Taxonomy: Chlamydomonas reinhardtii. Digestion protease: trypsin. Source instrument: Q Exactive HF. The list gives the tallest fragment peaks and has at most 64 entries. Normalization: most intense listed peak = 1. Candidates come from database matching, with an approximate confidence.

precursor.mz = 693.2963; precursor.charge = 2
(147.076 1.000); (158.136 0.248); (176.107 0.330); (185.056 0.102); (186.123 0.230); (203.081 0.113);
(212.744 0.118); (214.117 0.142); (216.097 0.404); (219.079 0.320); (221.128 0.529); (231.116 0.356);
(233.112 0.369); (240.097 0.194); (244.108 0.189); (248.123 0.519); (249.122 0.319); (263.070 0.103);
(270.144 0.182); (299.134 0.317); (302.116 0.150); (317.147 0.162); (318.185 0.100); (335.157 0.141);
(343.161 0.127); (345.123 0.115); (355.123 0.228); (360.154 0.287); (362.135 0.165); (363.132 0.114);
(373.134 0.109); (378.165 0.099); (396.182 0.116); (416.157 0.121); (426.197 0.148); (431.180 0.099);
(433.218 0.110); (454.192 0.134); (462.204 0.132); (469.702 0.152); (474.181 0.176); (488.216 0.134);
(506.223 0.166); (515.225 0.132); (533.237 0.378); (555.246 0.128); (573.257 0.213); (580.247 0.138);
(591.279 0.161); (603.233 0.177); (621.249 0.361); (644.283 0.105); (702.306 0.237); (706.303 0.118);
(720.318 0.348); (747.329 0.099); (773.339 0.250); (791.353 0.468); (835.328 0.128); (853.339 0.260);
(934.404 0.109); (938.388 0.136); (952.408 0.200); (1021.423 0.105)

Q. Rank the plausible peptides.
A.
1. FTEQDVAM[+15.9949]TNVD, confident, 99%

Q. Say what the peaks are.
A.
233.112  y2
249.122  b2
378.165  b3
506.223  b4
621.249  b5
720.318  b6
791.353  b7
938.388  b8
431.180  y4-NH3
747.329  y7-H2O
360.154  b3-H2O
488.216  b4-H2O
603.233  b5-H2O
702.306  b6-H2O
773.339  b7-H2O
1021.423  b9-H2O
221.128  a2
343.161  int(QDV)
345.123  int(M[+15.9949]TN-H2O)
355.123  int(EQD-H2O)
363.132  int(M[+15.9949]TN)
373.134  int(EQD)
462.204  int(M[+15.9949]TNV)
474.181  int(TEQD)

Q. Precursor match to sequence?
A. The calculated value is m/z 693.2981, and the resulting error is -2.6 ppm.

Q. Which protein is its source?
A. Uncharacterized protein (CHLRE_01g040000v5, A8HMG7), residues 134 to 145.